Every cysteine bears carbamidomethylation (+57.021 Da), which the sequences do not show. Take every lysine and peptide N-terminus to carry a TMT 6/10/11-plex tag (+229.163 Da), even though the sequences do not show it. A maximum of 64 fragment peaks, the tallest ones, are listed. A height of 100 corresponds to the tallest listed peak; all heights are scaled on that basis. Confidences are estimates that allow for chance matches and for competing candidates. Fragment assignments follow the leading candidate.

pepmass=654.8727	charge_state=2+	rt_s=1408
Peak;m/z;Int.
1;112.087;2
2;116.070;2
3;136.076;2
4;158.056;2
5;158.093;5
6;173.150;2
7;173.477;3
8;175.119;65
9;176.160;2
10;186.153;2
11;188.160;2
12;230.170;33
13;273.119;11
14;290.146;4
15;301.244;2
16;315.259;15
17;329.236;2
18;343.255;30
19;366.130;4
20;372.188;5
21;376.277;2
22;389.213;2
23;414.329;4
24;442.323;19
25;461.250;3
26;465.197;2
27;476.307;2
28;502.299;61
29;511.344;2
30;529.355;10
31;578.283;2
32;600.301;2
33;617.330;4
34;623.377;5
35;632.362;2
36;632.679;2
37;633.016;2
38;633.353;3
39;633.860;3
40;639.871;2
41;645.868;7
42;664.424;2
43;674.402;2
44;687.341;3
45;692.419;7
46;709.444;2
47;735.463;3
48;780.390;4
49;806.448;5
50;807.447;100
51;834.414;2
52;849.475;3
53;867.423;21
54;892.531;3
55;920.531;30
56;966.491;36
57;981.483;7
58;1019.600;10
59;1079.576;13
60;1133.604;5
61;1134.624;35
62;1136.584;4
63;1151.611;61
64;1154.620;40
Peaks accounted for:
  175.119 y1 +R
  290.146 y2 +D
  389.213 y3 +V
  502.299 y4 +I
  617.330 y5 +D
  780.390 y6 +Y
  867.423 y7 +S
  966.491 y8 +V
  343.255 b1 +L
  442.323 b2 +V
  529.355 b3 +S
  692.419 b4 +Y
  807.447 b5 +D
  920.531 b6 +I
  1019.600 b7 +V
  1134.624 b8 +D
  158.093 y1-NH3
  273.119 y2-NH3
  372.188 y3-NH3
  600.301 y5-NH3
  511.344 b3-H2O
  674.402 b4-H2O
  315.259 a1
  414.329 a2
  664.424 a4
  892.531 a6
  645.868 precursor-H2O 2+
  366.130 int. SYD
  465.197 int. VSYD
  112.087 imm(R-NH3)
  136.076 imm(Y)
  230.170 cleaved tag
Proposed sequence: LVSYDIVDR, confident
Elemental formula: C56[13C]4H98N13[15N]O18; Matched intensity: 73%; Cleavages seen: 8 of 8; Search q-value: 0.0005

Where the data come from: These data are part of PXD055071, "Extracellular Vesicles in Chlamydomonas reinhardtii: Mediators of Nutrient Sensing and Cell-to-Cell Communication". The sample was prepared from Chlamydomonas reinhardtii. Conditions of this sample: material: extracellular vesicles from culture medium. Enzyme: trypsin. These are HCD spectra acquired on Orbitrap Fusion.